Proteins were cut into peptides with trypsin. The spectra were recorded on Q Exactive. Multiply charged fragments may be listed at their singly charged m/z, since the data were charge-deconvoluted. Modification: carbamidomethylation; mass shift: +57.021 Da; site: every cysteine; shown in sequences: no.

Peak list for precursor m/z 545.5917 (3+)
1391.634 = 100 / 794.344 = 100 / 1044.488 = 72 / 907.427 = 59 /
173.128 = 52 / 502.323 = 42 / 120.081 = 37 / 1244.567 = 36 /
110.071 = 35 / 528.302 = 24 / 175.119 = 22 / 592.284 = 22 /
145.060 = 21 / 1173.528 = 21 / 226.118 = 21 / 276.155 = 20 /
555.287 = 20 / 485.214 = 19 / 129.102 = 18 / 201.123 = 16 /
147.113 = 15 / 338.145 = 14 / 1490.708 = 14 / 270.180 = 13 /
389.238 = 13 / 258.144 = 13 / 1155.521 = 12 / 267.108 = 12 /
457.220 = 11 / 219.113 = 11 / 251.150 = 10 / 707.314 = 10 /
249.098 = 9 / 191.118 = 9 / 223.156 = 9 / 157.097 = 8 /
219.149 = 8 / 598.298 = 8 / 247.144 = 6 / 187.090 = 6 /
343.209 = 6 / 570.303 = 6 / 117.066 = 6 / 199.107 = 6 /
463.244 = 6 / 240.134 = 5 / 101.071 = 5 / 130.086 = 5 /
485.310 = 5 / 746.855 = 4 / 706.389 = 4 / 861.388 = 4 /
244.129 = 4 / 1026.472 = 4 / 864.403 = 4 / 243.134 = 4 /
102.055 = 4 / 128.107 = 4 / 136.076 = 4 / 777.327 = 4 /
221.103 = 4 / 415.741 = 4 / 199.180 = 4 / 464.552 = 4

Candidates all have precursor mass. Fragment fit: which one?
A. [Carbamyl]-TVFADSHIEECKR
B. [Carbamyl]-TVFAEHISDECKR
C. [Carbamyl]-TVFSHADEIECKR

It is B, [Carbamyl]-TVFAEHISDECKR. Counting the matched b and y ions gives 9 for A, 13 for B and 8 for C.

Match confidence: fairly high
Peak identities: {"175.119": "y1+", "463.244": "y3+", "592.284": "y4+", "707.314": "y5+", "794.344": "y6+", "907.427": "y7+", "1044.488": "y8+", "1173.528": "y9+", "1244.567": "y10+", "1391.634": "y11+", "464.552": "y11+++", "1490.708": "y12+", "145.060": "b1+", "244.129": "b2+", "1026.472": "y8-H2O+", "1155.521": "y9-H2O+", "226.118": "b2-H2O+", "117.066": "a1+", "173.128": "internal IS-CO", "191.118": "internal FA-CO", "201.123": "internal IS", "219.113": "internal FA", "219.149": "internal VF-CO", "223.156": "internal HI-CO", "247.144": "internal VF", "249.098": "internal EH-H2O", "251.150": "internal HI", "267.108": "internal EH", "338.145": "internal AEH", "485.214": "internal FAEH", "102.055": "immonium E", "110.071": "immonium H", "120.081": "immonium F"}